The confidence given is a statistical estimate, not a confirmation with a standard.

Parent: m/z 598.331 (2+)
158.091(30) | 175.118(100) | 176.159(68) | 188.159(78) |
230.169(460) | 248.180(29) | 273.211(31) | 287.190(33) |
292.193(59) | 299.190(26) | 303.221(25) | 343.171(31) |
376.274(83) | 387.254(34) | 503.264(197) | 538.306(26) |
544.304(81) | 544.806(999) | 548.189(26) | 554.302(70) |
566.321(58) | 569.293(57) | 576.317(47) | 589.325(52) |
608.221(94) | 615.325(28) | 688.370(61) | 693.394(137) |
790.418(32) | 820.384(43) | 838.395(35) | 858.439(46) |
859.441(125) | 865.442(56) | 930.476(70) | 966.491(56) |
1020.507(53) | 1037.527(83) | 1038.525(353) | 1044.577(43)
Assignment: [+229.1629]-TGDSTEK[+229.1629] 80%
Neutral mass: 1194.647 Da
Ion assignments: 376.274 -> y1; 693.394 -> y4; 865.442 -> y6; 503.264 -> b3; 820.384 -> b6; 790.418 -> y5-H2O; 303.221 -> a1; 589.325 -> precursor-H2O^2; 230.169 -> cleaved tag

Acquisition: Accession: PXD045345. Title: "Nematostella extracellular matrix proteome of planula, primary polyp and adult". The sample was obtained from Nematostella vectensis. Experimental condition: material: decellularized mesoglea (extracellular matrix). The proteins were cleaved with trypsin. Recorded on Q Exactive.